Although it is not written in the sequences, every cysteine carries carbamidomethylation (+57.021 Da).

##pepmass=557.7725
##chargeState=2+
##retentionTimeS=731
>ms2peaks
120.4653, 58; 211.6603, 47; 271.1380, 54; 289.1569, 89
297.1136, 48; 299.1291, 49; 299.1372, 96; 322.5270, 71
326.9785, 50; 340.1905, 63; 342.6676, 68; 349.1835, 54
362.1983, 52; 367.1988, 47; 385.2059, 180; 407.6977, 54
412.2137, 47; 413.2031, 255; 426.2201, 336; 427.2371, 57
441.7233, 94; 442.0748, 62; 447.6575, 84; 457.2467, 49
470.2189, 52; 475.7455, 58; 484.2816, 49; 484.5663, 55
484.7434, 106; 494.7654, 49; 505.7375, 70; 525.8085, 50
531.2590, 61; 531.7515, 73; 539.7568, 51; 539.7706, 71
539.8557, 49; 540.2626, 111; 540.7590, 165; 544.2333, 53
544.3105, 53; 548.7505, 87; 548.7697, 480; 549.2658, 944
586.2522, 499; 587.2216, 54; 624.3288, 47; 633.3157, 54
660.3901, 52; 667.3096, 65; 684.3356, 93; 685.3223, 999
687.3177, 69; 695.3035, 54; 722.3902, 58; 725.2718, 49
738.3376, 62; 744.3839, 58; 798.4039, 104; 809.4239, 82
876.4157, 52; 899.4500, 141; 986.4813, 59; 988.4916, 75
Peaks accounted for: 299.1372 [b3-H2O], 412.2137 [b4-H2O], 413.2031 [b4-NH3], 426.2201 [y3], 484.7434 [y8-H2O++], 548.7697 [prec-H2O++], 549.2658 [prec-NH3++], 586.2522 [y4], 685.3223 [y5], 798.4039 [y6], 899.4500 [y7], 986.4813 [y8]
Shortlist:
- QSTIVCHNR | 0.99
Explained intensity: 54%
Backbone bonds with an ion: 6 of 8
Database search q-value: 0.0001
Protein: DNA damage-binding protein 1 (DDB1, Q16531)
Location: 255-263
Taxon: Homo sapiens

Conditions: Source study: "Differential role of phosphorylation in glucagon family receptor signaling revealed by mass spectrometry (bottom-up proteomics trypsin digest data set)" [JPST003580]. The sample comes from Homo sapiens. Recorded for this sample: strain: FreeStyle 293-F; material: cells; treatment: GIP (1-42); dose: 1 µM; time: 10 min. Proteolysis: trypsin.